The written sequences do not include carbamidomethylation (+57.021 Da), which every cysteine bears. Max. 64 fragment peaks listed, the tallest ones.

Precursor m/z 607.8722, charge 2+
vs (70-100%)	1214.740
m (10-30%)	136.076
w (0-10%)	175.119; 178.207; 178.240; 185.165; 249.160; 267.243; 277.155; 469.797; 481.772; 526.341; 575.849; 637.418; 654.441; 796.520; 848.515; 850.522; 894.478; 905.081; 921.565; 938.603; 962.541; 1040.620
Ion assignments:
136.076 Imm-Y
175.119 y1
249.160 a2
277.155 b2
469.797 y9 2+
526.341 y10 2+
637.418 y5-NH3
654.441 y5
796.520 y7
850.522 y8-NH3
921.565 y9-NH3
1040.620 b10
1214.740 prec
Putative IDs:
  YIAAAAPLLRR (confidence 99%)
Modified residues: none
Mass error: +0.3 ppm
Precursor neutral mass: 1213.730 Da

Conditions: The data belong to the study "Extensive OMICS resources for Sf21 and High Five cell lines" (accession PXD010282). Species listed for the study: Spodoptera frugiperda and Trichoplusia ni. The sample: strain: High Five; material: cells; extract: tryptic peptides, high pH reversed-phase prefractionated; method: MaxQuant Andromeda peak list, HCD FTMS. Peptides were produced with trypsin as the protease. Processing: isotope clusters collapsed and converted to charge 1; other peaks left as measured.